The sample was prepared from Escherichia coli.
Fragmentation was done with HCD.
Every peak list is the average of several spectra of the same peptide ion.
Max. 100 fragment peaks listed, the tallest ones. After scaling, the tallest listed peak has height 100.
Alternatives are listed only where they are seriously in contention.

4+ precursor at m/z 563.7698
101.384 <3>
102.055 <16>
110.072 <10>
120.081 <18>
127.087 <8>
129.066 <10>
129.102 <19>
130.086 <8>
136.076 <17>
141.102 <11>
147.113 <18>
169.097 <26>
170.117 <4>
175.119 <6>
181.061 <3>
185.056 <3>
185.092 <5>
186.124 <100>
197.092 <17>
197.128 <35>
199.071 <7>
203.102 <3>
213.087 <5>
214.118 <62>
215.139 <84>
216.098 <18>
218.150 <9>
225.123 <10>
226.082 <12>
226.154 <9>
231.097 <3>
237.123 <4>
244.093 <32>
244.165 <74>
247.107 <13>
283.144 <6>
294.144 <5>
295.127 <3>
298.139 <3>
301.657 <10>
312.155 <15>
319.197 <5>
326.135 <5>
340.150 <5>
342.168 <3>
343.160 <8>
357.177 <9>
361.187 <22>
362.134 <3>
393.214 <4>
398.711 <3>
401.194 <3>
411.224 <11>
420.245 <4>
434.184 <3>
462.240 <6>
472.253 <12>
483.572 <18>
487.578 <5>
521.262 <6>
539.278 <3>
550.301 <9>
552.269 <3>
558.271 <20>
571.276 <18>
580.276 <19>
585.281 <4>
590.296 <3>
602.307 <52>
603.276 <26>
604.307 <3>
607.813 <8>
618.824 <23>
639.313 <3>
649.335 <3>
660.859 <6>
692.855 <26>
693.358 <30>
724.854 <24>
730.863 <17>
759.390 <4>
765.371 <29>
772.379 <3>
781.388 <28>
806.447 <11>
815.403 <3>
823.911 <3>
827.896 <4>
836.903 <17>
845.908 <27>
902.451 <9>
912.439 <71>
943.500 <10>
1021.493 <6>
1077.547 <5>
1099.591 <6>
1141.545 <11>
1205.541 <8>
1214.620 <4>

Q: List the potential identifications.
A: {"VNEIETY(ac)M(ox)DGVHLIC(cam)TTAK": "very high"}

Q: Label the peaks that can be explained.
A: 147.113 (y1), 218.150 (y2), 319.197 (y3), 420.245 (y4), 580.276 (y5), 693.358 (y6), 806.447 (y7), 943.500 (y8), 472.253 (y8++), 1099.591 (y10), 550.301 (y10++), 1214.620 (y11), 607.813 (y11++), 214.118 (b2), 343.160 (b3), 836.903 (b14++), 129.102 (y1-H2O), 130.086 (y1-NH3), 197.092 (b2-NH3), 326.135 (b3-NH3), 827.896 (b14-H2O++), 186.124 (a2), 357.177 (int NEI), 102.055 (immonium E), 110.072 (immonium H), 136.076 (immonium Y)

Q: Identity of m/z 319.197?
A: It is y3 at m/z 319.197: the last 3 residues (TAK), charge 1+.

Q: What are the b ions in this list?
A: b2, b3 and b14.

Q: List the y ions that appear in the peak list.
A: y1, y2, y3, y4, y5, y6, y7, y8, y10 and y11.

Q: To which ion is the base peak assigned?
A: The ion observed at m/z 186.124 is a2. It represents the first 2 residues (VN), charge 1+, minus CO.